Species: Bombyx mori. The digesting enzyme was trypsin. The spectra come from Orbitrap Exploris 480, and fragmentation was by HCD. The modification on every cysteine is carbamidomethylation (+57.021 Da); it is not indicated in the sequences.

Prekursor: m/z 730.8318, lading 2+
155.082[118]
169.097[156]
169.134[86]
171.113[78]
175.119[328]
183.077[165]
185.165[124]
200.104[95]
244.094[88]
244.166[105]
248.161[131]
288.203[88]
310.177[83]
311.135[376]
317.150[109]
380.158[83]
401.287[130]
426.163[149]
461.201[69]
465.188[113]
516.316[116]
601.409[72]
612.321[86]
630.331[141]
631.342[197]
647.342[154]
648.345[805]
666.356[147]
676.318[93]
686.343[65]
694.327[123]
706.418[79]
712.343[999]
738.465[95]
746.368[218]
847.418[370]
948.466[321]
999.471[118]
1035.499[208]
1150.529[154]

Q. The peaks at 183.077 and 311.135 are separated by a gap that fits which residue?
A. The interval measures 128.058 and matches glutamine (Q), residue mass 128.059.

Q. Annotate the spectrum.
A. 175.119 (y1 +R), 288.203 (y2 +L), 401.287 (y3 +L), 516.316 (y4 +D), 631.342 (y5 +D), 746.368 (y6 +D), 847.418 (y7 +T), 948.466 (y8 +T), 1035.499 (y9 +S), 1150.529 (y10 +D), 183.077 (b2 +[Gln->pyro-Glu]-QA), 311.135 (b3 +Q), 426.163 (b4 +D), 155.082 (a2), 200.104 (internal-AQ), 244.094 (internal-QD)

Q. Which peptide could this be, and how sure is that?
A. [Gln->pyro-Glu]-QAQDSTTDDDLLR
How sure: 99%

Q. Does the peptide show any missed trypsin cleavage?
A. Zero missed sites.

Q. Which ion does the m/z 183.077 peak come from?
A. The ion b2 gives the peak at m/z 183.077; it corresponds to the first 2 residues (QA), charge 1+.

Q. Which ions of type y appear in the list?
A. y1, y2, y3, y4, y5, y6, y7, y8, y9 and y10.